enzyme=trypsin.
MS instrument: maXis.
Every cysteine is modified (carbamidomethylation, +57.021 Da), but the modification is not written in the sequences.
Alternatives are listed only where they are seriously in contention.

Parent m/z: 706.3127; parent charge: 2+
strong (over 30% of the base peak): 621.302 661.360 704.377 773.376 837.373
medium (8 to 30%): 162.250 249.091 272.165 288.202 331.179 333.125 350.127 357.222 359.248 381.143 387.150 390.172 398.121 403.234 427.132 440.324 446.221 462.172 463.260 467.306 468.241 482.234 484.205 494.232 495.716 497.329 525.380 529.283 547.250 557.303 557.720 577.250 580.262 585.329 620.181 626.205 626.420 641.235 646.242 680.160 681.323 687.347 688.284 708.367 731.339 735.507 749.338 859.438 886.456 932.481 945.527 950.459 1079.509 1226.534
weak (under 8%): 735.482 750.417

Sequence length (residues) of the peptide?
Peptide length = 12 residues.

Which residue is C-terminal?
Arginine, R.

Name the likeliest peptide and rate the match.
GQM[Oxidation]EISEAM[Oxidation]DIR
Conf.: 99%

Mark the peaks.
| m/z | ion |
|---|---|
| 288.202 | y2 |
| 403.234 | y3 |
| 621.302 | y5 |
| 837.373 | y7 |
| 950.459 | y8 |
| 1079.509 | y9 |
| 1226.534 | y10 |
| 333.125 | b3 |
| 462.172 | b4 |
| 557.303 | y5-CH4SO |
| 773.376 | y7-CH4SO |
| 886.456 | y8-CH4SO |
| 390.172 | internal M[Oxidation]EI |